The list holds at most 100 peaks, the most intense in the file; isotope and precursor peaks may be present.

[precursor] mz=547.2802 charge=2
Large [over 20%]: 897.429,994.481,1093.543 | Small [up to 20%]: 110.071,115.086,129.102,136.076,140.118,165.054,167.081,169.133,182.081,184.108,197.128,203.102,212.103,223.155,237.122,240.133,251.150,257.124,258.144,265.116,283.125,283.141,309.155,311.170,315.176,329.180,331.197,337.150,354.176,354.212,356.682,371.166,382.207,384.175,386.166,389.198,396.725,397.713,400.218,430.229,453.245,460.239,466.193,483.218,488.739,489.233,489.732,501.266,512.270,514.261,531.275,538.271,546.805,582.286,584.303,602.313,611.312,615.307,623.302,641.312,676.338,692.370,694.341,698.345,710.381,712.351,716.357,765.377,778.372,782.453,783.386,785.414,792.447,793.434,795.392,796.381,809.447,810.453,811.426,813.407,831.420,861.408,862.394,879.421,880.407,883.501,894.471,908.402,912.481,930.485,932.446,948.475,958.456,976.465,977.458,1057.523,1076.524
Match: VPNAAEKTTY (99%)
Mods: none
Bonds covered: 9 of 9
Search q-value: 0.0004
Source protein: Protein CLEC16A (CLEC16A, Q2KHT3)
Position in protein: 526-535
Neutral mass: 1092.546 Da
Marked peaks:
  994.481 y(9)
  897.429 y(8)
  1093.543 parent
  783.386 y(7)
  712.351 y(6)
  283.125 y(2)
  212.103 internal-PN
  182.081 y(1)
  641.312 y(5)
  489.233 y(9)-NH3²⁺
  512.270 y(4)
  169.133 a(2)
  197.128 b(2)
  488.739 y(9)-H2O²⁺
  912.481 b(9)
  894.471 b(9)-H2O
  483.218 internal-PNAAE
  811.426 b(8)
  880.407 y(8)-NH3
  136.076 immonium Y
  710.381 b(7)
  611.312 internal-PNAAEK
  382.207 b(4)
  283.141 internal-PNA
  354.176 internal-PNAA
  694.341 y(6)-H2O
  489.732 y(9)-NH3²⁺+i
  311.170 b(3)
  582.286 b(6)
  203.102 internal-TT
  386.166 internal-NAAE
  240.133 internal-EK-H2O
  623.302 y(5)-H2O
  879.421 y(8)-H2O
  977.458 y(9)-NH3
  354.212 a(4)
  430.229 internal-AEKT
  184.108 internal-PN-CO
  976.465 y(9)-H2O
  538.271 parent-H2O²⁺
  400.218 internal-AAEK
  453.245 b(5)
  265.116 y(2)-H2O
  329.180 internal-AEK
  765.377 y(7)-H2O
  356.682 y(6)²⁺
  692.370 b(7)-H2O
  258.144 internal-EK
  257.124 internal-NAA
  460.239 internal-EKTT
  331.197 internal-KTT
  384.175 y(3)

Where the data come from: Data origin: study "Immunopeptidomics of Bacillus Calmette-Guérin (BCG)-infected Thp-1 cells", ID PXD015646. The sample: organism: Homo sapiens infected with Mycobacterium bovis BCG; strain: THP-1; material: macrophage-like cells (PMA-differentiated); treatment: infection with BCG-GFP; extract: HLA class I-bound peptides (W6/32 immunoprecipitation); fraction: pooled odd HPLC fractions. The spectra come from peptides that were not subjected to protease digestion. Acquisition was done on Orbitrap Fusion Lumos.